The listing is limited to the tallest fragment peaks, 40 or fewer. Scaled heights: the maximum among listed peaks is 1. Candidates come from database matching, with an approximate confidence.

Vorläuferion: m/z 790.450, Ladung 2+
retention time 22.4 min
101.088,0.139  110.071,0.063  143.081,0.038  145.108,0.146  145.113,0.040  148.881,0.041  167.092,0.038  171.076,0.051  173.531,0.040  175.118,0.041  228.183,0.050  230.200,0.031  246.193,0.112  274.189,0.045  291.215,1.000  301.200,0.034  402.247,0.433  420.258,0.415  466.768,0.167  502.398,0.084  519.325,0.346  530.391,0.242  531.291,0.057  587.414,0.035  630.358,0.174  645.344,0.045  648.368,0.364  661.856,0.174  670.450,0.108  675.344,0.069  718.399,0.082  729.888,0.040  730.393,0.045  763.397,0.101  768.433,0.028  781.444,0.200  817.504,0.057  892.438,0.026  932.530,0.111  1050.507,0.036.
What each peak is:
y1 +K[+144.1021] 291.215
y2 +E 420.258
y3 +V 519.325
y4 +E 648.368
y5 +D 763.397
y6 +E 892.438
y8 +GT 1050.507
y9^2 +K[+144.1021] 661.856
b2 +[+144.1021]-LK[+144.1021] 530.391
b3 +G 587.414
b5 +TE 817.504
b6 +D 932.530
b6^2 466.768
b7^2 +E 531.291
b9^2 +VE 645.344
y1-17 274.189
y2-18 402.247
y4-18 630.358
b4-18 670.450
a1 230.200
a2 502.398
p-18^2 781.444
intact tag 145.108
Putative IDs: {"[+144.1021]-LK[+144.1021]GTEDEVEK[+144.1021]": "98%"}
Modified residues: an iTRAQ 4-plex tag on the N-terminus, an iTRAQ 4-plex tag on K2 and an iTRAQ 4-plex tag on K10
Calculated mass: 1578.8830 Da
Share of listed intensity explained: 82%
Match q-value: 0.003
Protein: Tropomyosin beta chain (TPM2, P07951)
Residues whose order the peaks leave open: none

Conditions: The sample was sourced from Homo sapiens. Sample details: material: brain vessel tissue; groups in itraq mix: control and three intracranial aneurysm subgroups (pooled). Digestion enzyme: trypsin. Fragmentation: HCD; instrument: LTQ Orbitrap.